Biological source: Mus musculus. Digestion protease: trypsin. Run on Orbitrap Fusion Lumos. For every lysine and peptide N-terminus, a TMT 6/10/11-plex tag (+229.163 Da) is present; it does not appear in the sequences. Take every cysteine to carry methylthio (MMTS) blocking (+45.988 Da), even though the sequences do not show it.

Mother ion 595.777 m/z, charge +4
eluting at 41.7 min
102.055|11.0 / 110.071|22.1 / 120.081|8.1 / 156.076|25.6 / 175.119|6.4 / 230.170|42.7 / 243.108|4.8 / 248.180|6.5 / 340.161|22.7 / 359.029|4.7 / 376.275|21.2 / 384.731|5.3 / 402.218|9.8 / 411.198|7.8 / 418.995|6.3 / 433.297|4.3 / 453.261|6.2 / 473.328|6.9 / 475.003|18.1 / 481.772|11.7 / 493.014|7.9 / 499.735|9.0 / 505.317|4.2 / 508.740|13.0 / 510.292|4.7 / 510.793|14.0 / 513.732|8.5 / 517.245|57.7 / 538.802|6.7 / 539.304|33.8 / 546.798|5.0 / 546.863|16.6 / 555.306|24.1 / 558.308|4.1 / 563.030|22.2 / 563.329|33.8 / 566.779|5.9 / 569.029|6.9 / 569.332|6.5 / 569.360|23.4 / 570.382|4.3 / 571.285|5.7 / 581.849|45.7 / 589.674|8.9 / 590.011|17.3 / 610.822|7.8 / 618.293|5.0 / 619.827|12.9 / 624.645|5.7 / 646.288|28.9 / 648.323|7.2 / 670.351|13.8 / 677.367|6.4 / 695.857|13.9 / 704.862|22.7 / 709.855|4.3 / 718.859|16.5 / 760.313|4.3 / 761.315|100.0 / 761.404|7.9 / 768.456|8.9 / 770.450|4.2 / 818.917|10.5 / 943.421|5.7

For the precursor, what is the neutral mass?
2379.079 Da, from (m/z − 1.00728) × 4.

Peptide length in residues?
17 residues in total.

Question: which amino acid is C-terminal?
H, histidine.

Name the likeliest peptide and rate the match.
GDDEDIS(ph)TEFGHKAPSH [high, 95%]

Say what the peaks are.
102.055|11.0 imm E / 110.071|22.1 imm H / 120.081|8.1 imm F / 156.076|25.6 y1 / 175.119|6.4 n/a / 230.170|42.7 whole tag / 243.108|4.8 y2 / 248.180|6.5 n/a / 340.161|22.7 y3 / 359.029|4.7 n/a / 376.275|21.2 n/a / 384.731|5.3 y5²⁺ / 402.218|9.8 b2 / 411.198|7.8 y4 / 418.995|6.3 n/a / 433.297|4.3 n/a / 453.261|6.2 y6²⁺ / 473.328|6.9 n/a / 475.003|18.1 n/a / 481.772|11.7 y7²⁺ / 493.014|7.9 n/a / 499.735|9.0 n/a / 505.317|4.2 n/a / 508.740|13.0 n/a / 510.292|4.7 n/a / 510.793|14.0 n/a / 513.732|8.5 n/a / 517.245|57.7 b3 / 538.802|6.7 n/a / 539.304|33.8 n/a / 546.798|5.0 y8-NH3²⁺ / 546.863|16.6 n/a / 555.306|24.1 y8²⁺ / 558.308|4.1 n/a / 563.030|22.2 n/a / 563.329|33.8 n/a / 566.779|5.9 n/a / 569.029|6.9 n/a / 569.332|6.5 n/a / 569.360|23.4 n/a / 570.382|4.3 n/a / 571.285|5.7 p-H3PO4⁴⁺ / 581.849|45.7 n/a / 589.674|8.9 n/a / 590.011|17.3 n/a / 610.822|7.8 y9-H2O²⁺ / 618.293|5.0 a4 / 619.827|12.9 y9²⁺ / 624.645|5.7 n/a / 646.288|28.9 b4 / 648.323|7.2 n/a / 670.351|13.8 y10²⁺ / 677.367|6.4 n/a / 695.857|13.9 n/a / 704.862|22.7 y11-H3PO4²⁺ / 709.855|4.3 n/a / 718.859|16.5 n/a / 760.313|4.3 n/a / 761.315|100.0 b5 / 761.404|7.9 y12-H3PO4²⁺ / 768.456|8.9 y5 / 770.450|4.2 n/a / 818.917|10.5 y13-H3PO4²⁺ / 943.421|5.7 b7-H3PO4

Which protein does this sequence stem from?
Histidine-rich calcium-binding protein (Hrc, Q9WVE4), residues 468 to 484.

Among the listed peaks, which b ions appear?
b2, b3, b4 and b5.

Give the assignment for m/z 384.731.
The peak at m/z 384.731 is y5²⁺: the last 5 residues (KAPSH), charge 2+.